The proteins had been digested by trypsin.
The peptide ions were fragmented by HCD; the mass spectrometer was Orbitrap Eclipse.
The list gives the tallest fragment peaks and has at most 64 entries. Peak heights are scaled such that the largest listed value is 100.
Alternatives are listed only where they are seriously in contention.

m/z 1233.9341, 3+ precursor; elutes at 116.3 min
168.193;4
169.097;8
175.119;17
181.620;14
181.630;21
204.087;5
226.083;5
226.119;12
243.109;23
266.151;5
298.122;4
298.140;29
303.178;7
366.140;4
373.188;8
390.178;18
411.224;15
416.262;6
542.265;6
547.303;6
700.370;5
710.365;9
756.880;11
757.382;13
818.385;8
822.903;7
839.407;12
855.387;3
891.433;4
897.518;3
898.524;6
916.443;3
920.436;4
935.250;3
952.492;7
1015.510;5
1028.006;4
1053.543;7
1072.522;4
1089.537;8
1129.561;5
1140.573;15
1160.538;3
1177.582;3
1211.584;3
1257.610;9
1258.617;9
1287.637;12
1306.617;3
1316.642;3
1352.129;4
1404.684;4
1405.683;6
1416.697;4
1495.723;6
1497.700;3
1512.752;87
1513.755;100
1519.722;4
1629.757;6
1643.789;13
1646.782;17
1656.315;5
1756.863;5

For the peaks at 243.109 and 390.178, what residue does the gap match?
The observed gap, 147.069, agrees with the residue mass of phenylalanine (F), 147.068.

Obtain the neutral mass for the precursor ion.
3698.780 Da; that is (m/z − 1.00728) times 3.

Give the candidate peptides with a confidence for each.
NQFPPAYTGISEVNQPAELMPQFSTIEYMIQR [almost certain, 99%]

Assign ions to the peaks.
  175.119 y1
  303.178 y2
  416.262 y3
  547.303 y4
  710.365 y5
  839.407 y6
  952.492 y7
  1053.543 y8
  1140.573 y9
  1287.637 y10
  1512.752 y12
  756.880 y12^2
  1643.789 y13
  1756.863 y14
  243.109 b2
  390.178 b3
  818.385 b7
  1089.537 b10
  1404.684 b13
  1646.782 b15
  1495.723 y12-NH3
  226.083 b2-NH3
  1629.757 b15-NH3
  169.097 int. PA
  226.119 int. QP
  266.151 int. PPA
  298.140 int. PAE
  373.188 int. QFP
  411.224 int. PAEL
  542.265 int. PAELM
  757.382 y12^2 isotope
  1405.683 b13 isotope
  1513.755 y12 isotope

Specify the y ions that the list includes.
y1, y2, y3, y4, y5, y6, y7, y8, y9, y10, y12, y13 and y14.

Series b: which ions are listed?
b2, b3, b7, b10, b13 and b15.

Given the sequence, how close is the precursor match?
The deviation from the calculated m/z of 1233.9322 is +1.5 ppm.

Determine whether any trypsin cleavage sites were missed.
The peptide contains none.